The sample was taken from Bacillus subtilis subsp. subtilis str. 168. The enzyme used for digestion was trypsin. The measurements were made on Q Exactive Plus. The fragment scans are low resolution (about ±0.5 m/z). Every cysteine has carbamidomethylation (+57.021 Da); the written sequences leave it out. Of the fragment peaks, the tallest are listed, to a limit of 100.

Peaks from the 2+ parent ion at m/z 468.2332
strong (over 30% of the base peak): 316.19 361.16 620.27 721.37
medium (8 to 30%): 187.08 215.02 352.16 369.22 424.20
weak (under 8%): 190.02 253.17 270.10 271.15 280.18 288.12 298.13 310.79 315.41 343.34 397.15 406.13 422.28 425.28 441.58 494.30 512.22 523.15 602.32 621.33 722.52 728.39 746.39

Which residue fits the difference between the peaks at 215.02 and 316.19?
For a gap of 101.17, the match is threonine (T), with residue mass 101.05.

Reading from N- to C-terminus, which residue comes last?
G = glycine.

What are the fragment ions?
y2 +NG 190.02, y4 +PH 424.20, y5 +V 523.15, y6 +P 620.27, y6(2+) 310.79, y7 +T 721.37, y7(2+) 361.16, b2 +DV 215.02, b3 +T 316.19, b5 +PV 512.22, b7 +PH 746.39, y4-H2O 406.13, y7-H2O(2+) 352.16, b3-H2O 298.13, b5-H2O 494.30, b7-H2O 728.39, a2 187.08, a3 288.12, y4+i 425.28, y6+i 621.33, y7+i 722.52

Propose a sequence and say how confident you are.
DVTPVPHNG
Estimated probability: 99%
Other candidates: none close